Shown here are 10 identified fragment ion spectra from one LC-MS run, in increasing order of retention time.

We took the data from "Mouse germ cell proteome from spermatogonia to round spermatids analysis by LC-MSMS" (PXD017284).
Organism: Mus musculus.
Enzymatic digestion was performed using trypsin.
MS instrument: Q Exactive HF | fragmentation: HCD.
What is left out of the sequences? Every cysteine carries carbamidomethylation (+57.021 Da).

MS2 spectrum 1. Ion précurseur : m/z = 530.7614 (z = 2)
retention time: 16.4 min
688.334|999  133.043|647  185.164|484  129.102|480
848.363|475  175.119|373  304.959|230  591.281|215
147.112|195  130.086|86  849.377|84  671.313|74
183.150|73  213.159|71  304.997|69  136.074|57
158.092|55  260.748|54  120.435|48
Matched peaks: y6 at 688.33 | imm C(cam) at 133.04 | a2 at 185.16 | y7 at 848.36 | y1 at 175.12 | y5 at 591.28 | b6 at 671.31 | b2 at 213.16 | y1-NH3 at 158.09
Matches:
1) VLCPSNSQR [99%]

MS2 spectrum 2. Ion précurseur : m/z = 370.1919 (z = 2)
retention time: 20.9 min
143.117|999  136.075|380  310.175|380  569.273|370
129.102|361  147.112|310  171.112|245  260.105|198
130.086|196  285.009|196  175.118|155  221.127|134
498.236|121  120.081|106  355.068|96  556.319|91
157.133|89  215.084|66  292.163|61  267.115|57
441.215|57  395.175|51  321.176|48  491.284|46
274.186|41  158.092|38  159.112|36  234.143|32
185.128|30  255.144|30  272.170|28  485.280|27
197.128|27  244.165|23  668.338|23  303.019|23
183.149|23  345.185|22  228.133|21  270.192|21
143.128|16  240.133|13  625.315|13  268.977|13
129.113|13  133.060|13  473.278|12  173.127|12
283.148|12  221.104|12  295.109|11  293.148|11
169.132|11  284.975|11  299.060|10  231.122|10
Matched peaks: a2 at 143.12 | imm Y at 136.08 | y2 at 310.18 | y5 at 569.27 | y1-H2O at 129.10 | y1 at 147.11 | b2 at 171.11 | int. AGM at 260.11 | y1-NH3 at 130.09 | y4 at 498.24 | y2-H2O at 292.16 | int. MY-CO at 267.12 | y3 at 441.22 | y6 at 668.34 | int. VAG at 228.13 | int. MY at 295.11 | y2-NH3 at 293.15
Matches:
1) AVAGMYK [99%]

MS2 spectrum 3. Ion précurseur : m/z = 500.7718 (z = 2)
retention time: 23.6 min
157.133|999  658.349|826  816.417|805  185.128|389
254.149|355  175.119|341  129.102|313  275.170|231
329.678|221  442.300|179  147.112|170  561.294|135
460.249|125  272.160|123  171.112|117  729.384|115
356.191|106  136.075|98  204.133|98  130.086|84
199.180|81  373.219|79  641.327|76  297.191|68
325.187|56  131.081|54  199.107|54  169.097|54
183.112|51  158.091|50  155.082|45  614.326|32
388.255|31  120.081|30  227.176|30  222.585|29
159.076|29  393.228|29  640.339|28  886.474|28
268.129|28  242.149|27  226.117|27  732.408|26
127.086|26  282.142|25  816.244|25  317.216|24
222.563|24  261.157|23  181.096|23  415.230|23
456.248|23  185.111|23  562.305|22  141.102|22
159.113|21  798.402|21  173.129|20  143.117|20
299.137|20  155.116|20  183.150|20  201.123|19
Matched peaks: a2 at 157.13 | y6 at 658.35 | y8 at 816.42 | b2 at 185.13 | b3-H2O at 254.15 | y1 at 175.12 | y6^2 at 329.68 | y5 at 561.29 | y4 at 460.25 | b3 at 272.16 | int. PT-CO at 171.11 | y7 at 729.38 | y3-NH3 at 356.19 | y3 at 373.22 | y6-NH3 at 641.33 | b4-H2O at 325.19 | int. SA-CO at 131.08 | int. PT at 199.11 | int. AP at 169.10 | int. IS-H2O at 183.11 | y1-NH3 at 158.09 | int. SA at 159.08 | y6-H2O at 640.34 | int. PT-H2O at 181.10 | y9-H2O^2 at 456.25 | int. AP-CO at 141.10 | y8-H2O at 798.40 | int. IS-CO at 173.13 | int. IS at 201.12
Matches:
1) AISAPTSPTR [99%]

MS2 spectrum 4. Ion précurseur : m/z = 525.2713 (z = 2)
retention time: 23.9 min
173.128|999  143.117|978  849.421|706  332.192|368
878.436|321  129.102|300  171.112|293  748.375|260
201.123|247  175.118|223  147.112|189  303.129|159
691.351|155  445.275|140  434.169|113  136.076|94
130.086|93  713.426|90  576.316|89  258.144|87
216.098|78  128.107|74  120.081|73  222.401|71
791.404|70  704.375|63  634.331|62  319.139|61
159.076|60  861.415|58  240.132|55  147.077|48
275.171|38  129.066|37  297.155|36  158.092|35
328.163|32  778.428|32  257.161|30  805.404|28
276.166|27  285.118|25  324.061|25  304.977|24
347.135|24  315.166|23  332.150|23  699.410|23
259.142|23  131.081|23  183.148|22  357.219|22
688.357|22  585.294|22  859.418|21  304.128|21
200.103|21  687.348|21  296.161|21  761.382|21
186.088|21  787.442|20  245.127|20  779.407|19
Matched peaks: a2 at 173.13 | y9 at 849.42 | y8 at 748.38 | b2 at 201.12 | y1 at 175.12 | y7 at 691.35 | int. TGG at 216.10 | y6 at 634.33 | y1-NH3 at 158.09 | y2 at 276.17 | int. VTGG at 315.17 | y2-NH3 at 259.14 | y3-H2O at 357.22
Matches:
1) TVTGGGMAVTR [95%]
Likely co-fragmented peptide: AVSSQMIGQK [z=2] - y1 at 147.11 | b2 at 171.11 | b3 at 258.14 | y2 at 275.17 | y3 at 332.19 | y4 at 445.28 | y5 at 576.32 | y6 at 704.38 | y7 at 791.40 | y8 at 878.44

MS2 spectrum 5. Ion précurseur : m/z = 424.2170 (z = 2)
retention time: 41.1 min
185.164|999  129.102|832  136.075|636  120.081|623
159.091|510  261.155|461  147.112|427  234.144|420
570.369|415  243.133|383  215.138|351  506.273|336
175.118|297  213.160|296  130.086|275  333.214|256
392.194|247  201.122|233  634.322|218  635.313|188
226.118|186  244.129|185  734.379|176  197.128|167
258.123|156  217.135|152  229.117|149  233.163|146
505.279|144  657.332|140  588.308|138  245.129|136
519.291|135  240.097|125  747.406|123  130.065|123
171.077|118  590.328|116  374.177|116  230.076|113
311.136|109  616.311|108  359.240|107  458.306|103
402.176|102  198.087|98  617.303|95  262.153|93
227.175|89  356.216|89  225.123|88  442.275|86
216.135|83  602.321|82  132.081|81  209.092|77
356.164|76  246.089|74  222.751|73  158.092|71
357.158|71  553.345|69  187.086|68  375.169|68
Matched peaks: y1-H2O at 129.10 | imm W at 159.09 | y1 at 147.11 | y2 at 234.14 | y1-NH3 at 130.09 | y3 at 333.21 | y7 at 734.38 | y4 at 519.29 | b3-H2O at 240.10 | b2 at 171.08 | y5 at 590.33 | b4-H2O at 311.14 | int. GSAW at 402.18 | y2-H2O at 216.14
Matches:
1) [Acetyl]-AGSAWVSK [99%]
Likely co-fragmented peptide: VLELMNK [z=2] - b2 at 213.16 | y2 at 261.16 | y3 at 392.19 | y4 at 505.28 | y5 at 634.32 | y6 at 747.41

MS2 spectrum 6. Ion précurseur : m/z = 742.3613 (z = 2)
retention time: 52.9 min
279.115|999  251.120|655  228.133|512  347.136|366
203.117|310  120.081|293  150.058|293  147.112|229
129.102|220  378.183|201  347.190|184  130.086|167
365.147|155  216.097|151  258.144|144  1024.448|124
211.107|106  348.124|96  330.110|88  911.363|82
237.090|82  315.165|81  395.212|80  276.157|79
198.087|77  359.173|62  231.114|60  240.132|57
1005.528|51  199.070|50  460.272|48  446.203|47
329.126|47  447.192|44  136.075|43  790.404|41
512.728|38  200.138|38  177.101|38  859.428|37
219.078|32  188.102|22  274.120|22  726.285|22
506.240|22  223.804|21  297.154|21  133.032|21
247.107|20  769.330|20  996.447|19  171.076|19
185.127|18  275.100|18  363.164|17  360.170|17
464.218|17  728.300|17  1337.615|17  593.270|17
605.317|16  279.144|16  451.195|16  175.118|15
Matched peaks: y1 at 147.11 | y1-H2O at 129.10 | y3 at 347.19 | y1-NH3 at 130.09 | y2-H2O at 258.14 | y2 at 276.16 | imm Y at 136.08 | b2 at 200.14 | b3 at 360.17 | b11 at 1337.62
Matches:
1) AKCTEYLDRAEK [90%]

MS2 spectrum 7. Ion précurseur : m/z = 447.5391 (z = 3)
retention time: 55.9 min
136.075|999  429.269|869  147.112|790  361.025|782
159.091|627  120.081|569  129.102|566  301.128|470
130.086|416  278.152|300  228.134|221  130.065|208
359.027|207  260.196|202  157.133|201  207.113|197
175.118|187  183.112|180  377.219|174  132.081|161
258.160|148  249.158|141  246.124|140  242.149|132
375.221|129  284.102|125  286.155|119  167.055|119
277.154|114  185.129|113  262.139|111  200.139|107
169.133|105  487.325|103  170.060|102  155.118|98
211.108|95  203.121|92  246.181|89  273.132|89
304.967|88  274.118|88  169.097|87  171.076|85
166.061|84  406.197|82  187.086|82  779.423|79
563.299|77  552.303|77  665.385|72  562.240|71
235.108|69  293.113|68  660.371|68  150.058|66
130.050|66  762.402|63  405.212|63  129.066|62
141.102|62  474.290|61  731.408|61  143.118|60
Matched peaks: imm Y at 136.08 | y1 at 147.11 | imm W at 159.09 | imm F at 120.08 | y1-H2O at 129.10 | b2 at 301.13 | y1-NH3 at 130.09 | y2 at 278.15 | y3 at 377.22 | a2 at 273.13 | y4 at 563.30 | b4 at 562.24
Matches:
1) YHFNESWVMK [99%]

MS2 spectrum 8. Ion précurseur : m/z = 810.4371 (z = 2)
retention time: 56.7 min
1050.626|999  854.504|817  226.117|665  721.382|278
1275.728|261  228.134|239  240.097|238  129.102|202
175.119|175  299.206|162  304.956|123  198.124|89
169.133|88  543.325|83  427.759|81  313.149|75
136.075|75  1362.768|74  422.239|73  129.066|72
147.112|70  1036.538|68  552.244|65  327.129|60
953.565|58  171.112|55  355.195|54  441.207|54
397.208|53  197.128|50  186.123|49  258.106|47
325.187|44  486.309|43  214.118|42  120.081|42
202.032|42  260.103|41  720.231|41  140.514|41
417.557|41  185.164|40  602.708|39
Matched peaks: y10 at 1050.63 | y8 at 854.50 | int. PQ at 226.12 | y12 at 1275.73 | b2-H2O at 240.10 | y1 at 175.12 | int. PQ-CO at 198.12 | int. PV-CO at 169.13 | y5 at 543.33 | y8^2 at 427.76 | int. QSP at 313.15 | y13 at 1362.77 | int. PQPV at 422.24 | b5-H2O at 552.24 | b3-H2O at 327.13 | y9 at 953.57 | int. LG at 171.11 | int. QSPQ at 441.21 | int. PV at 197.13 | b2 at 258.11 | int. QPV at 325.19 | y4 at 486.31
Matches:
1) EQSPQPVPTLGPLTR [99%]

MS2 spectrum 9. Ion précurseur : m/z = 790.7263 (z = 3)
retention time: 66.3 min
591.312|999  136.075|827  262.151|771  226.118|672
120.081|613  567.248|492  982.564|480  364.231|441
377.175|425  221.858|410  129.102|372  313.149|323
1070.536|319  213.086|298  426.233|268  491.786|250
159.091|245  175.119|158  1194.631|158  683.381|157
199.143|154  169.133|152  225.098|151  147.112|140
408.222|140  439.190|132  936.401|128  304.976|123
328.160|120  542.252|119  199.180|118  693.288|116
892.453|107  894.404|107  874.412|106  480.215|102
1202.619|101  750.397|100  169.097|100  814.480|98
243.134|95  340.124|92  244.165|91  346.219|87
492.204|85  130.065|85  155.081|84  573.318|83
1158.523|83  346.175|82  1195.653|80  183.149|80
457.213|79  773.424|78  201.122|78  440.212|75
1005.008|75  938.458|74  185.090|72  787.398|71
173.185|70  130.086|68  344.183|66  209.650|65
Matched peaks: imm Y at 136.08 | int. PAG at 226.12 | imm F at 120.08 | b5 at 567.25 | y10 at 982.56 | y1-H2O at 129.10 | y10^2 at 491.79 | y12 at 1194.63 | b2 at 225.10 | y1 at 147.11 | b4 at 439.19 | int. NVN at 328.16 | b8-H2O at 894.40 | int. HDVQ at 480.22 | y8 at 814.48 | b3 at 340.12 | b10-H2O at 1158.52 | int. PFT at 346.18 | int. DVQP at 440.21 | y1-NH3 at 130.09
Matches:
1) SHDVQPFTYTPDPAGALNVNVK [90%]

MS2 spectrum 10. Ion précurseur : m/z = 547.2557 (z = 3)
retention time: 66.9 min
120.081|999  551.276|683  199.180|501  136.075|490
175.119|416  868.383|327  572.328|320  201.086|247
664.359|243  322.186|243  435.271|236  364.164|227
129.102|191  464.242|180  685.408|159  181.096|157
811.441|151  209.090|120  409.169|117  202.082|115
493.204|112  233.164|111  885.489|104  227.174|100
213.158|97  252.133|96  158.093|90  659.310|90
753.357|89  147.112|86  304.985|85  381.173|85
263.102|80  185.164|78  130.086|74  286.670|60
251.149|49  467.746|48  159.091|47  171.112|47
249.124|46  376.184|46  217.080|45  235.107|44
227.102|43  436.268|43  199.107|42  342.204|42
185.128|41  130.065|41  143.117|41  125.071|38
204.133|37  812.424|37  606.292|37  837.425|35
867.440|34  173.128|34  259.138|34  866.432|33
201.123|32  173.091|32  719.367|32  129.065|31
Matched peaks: imm F at 120.08 | y5 at 551.28 | imm Y at 136.08 | y1 at 175.12 | y6 at 664.36 | y4 at 464.24 | b2 at 202.08 | y1-NH3 at 158.09 | y2-NH3 at 259.14
Matches:
1) SNTDTFYFISSTTR [90%]